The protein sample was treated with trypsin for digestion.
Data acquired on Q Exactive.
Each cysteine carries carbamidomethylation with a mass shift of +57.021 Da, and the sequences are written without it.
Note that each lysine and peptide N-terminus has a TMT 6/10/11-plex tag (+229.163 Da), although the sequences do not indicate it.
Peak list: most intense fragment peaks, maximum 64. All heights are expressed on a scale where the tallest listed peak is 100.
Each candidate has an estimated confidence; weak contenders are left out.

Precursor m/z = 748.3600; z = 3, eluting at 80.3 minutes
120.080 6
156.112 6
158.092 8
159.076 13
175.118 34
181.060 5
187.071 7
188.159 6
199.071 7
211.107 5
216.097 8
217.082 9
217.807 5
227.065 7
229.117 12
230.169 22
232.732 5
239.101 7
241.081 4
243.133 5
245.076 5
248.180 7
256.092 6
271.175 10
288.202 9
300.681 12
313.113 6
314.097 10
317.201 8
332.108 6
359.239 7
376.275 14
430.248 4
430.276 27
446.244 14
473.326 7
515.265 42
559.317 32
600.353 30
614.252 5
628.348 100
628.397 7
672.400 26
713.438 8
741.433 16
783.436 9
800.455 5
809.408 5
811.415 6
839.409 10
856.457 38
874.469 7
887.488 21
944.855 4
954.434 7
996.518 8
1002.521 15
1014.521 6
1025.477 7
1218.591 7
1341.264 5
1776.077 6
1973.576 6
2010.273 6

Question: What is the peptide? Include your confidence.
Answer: SES[+79.9663]LIDASEDSQLEAAIR (high)

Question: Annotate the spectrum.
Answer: y1-NH3 = 158.092, int AS = 159.076, y1 = 175.118, int DA = 187.071, int SE-H2O = 199.071, int SQ = 216.097, int SE = 217.082, int ED-H2O = 227.065, int ID = 229.117, tag ion = 230.169, int LE = 243.133, int ED = 245.076, y2-NH3 = 271.175, y2 = 288.202, int SED-H2O = 314.097, b1 = 317.201, int SED = 332.108, y3 = 359.239, y4 = 430.276, b2 = 446.244, b3-H3PO4 = 515.265, y5 = 559.317, b4-H3PO4 = 628.348, y6 = 672.400, b5-H3PO4 = 741.433, y7-NH3 = 783.436, y7 = 800.455, a5 = 811.415, b5 = 839.409, b6-H3PO4 = 856.457, y8 = 887.488, b6 = 954.434, y9 = 1002.521, b8-H3PO4 = 1014.521, b7 = 1025.477, y11 = 1218.591

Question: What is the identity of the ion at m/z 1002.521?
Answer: The ion at m/z 1002.521 is y9, corresponding to the last 9 residues (DSQLEAAIR), charge 1+.

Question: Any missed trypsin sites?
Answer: None present.